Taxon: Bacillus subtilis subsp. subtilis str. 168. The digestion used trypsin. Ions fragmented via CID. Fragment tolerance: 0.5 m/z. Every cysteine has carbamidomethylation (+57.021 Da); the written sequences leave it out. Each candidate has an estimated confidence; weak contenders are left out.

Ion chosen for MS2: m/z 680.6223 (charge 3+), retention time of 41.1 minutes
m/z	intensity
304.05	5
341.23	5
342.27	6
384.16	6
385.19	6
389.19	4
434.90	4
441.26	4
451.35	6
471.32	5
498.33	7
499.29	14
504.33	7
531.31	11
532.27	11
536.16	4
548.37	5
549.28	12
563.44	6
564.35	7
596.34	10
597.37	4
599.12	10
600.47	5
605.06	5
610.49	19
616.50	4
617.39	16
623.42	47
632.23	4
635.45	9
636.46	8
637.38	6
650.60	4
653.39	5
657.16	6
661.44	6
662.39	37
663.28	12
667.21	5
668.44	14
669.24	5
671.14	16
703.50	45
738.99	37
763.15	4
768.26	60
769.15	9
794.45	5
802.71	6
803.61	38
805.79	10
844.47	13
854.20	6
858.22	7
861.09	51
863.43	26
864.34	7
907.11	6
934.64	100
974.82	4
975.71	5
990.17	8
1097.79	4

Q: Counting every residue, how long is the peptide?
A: Residue count: 17.

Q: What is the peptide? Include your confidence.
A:
1. ATFDEAWDQYESEVHGR: 99%

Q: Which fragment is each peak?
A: 564.35 [b5], 610.49 [y10++], 617.39 [b6-H2O or y15-H2O+++], 623.42 [y15+++], 635.45 [b6], 703.50 [y11++], 738.99 [y12++], 803.61 [y13++], 861.09 [y14++], 934.64 [y15++]

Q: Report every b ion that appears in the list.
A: b5 and b6.

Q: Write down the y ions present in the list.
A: y10, y11, y12, y13, y14 and y15.